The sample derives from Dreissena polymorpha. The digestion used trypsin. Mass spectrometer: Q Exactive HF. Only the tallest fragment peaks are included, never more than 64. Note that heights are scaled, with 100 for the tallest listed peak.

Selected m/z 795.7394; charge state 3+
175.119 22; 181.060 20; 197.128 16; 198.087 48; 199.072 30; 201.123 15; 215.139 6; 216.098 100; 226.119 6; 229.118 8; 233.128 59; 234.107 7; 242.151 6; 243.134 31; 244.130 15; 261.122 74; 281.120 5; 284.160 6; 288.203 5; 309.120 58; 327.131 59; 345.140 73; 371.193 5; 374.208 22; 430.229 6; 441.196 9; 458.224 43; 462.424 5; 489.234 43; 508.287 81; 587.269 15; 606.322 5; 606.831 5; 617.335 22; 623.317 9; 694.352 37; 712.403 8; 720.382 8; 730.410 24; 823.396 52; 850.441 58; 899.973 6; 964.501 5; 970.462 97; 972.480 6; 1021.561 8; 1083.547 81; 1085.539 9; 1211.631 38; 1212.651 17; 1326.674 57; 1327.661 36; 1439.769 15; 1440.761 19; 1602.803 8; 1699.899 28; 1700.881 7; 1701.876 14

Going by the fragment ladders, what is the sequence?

In neutral form, the 3+ precursor at m/z 795.7394 has a mass of 2384.196 Da.

y ladder as read from the C-terminus, with water plus a proton (19.018) as the base:
y1 175.119: +156.101 = R
y2 288.203: +113.084 = L/I
y4 508.287: +220.084 = a gap (could be G + Y, in either order)
y5 623.317: +115.030 = D
y6 694.352: +71.035 = A
y7 823.396: +129.044 = E
y8 970.462: +147.066 = F
y9 1083.547: +113.085 = L/I
y10 1211.631: +128.084 = K
y11 1326.674: +115.043 = D
y12 1439.769: +113.095 = L/I
Beyond the last y ion, up to the whole peptide (MH+): 945.43 = a gap, not read here

With a proton (1.007) as the starting point, the b ladder from the N-terminus reads:
b? 345.140: +344.133 = a gap, not read here
b? 458.224: +113.084 = L/I
b? 587.269: +129.045 = E

Given the precursor mass, the b ion at 587.269 and the y ion at 1439.769 break bonds that are 359.17 apart: a gap, not read here

Reading, N- to C-terminus: [344.133 Da]LE[359.17 Da]LDKLFEAD[220.084 Da]LR (unresolved stretches are given as masses). Leu and Ile weigh the same, so both are written L.

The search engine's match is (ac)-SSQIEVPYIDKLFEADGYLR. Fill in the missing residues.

- (ac)-SSQ: calculated 344.133, observed 344.133
- VPY: calculated 359.185, observed 359.17
- GY: calculated 220.085, observed 220.084
The whole peptide comes to 2384.190 Da, against 2384.196 measured.

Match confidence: 99%
Assigned peaks:
175.12  y1
197.13  int(VP)
198.09  int(SQ-H2O)
199.07  b2-H2O
201.12  int(EV-CO)
215.14  int(IE-CO)
216.10  int(SQ)
229.12  int(EV)
233.13  int(PY-CO)
242.15  int(QI)
243.13  int(IE)
244.13  int(DK)
261.12  int(PY)
288.20  y2
327.13  b3-H2O
345.14  b3
371.19  int(QIE)
374.21  int(PYI)
430.23  a4
441.20  b4-NH3
458.22  b4
489.23  int(EVPY)
508.29  y4
587.27  b5
606.32  y10 2+
623.32  y5
694.35  y6
720.38  y12 2+
730.41  int(PYIDKL)
823.40  y7
850.44  y14 2+
899.97  y15 2+
964.50  y16 2+
970.46  y8
1083.55  y9
1211.63  y10
1326.67  y11
1439.77  y12
1440.76  y12 M+1
1602.80  y13